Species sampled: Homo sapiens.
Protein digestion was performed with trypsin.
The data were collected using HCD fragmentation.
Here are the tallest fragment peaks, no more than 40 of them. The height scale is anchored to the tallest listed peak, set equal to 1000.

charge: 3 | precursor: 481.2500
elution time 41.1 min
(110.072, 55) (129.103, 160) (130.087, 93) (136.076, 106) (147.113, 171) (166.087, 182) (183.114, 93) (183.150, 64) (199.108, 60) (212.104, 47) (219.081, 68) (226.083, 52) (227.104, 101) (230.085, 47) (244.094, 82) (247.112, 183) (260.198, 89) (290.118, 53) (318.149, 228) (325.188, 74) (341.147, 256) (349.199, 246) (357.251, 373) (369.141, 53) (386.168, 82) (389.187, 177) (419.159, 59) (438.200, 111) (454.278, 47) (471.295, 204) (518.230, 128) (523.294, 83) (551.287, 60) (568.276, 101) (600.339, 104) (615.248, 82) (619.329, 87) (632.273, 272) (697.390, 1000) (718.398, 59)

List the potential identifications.
VM[Oxidation]AAENIPENPLK (high, 90%)

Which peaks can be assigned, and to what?
  129.103 y1-H2O
  130.087 y1-NH3
  147.113 y1
  183.114 b2-CH4SO
  199.108 int. PE-CO
  212.104 int. NP
  219.081 int. M[Oxidation]A
  226.083 int. EN-H2O
  227.104 int. PE
  244.094 int. EN
  247.112 b2
  260.198 y2
  290.118 int. M[Oxidation]AA
  318.149 b3
  325.188 b4-CH4SO
  341.147 int. PEN
  349.199 y6(2+)
  357.251 y3
  386.168 int. AAEN
  389.187 b4
  419.159 int. M[Oxidation]AAE
  438.200 int. PENP
  471.295 y4
  518.230 b5
  551.287 int. PENPL
  568.276 b6-CH4SO
  600.339 y5
  615.248 b6-NH3
  632.273 b6
  697.390 y6

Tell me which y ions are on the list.
y1, y2, y3, y4, y5 and y6.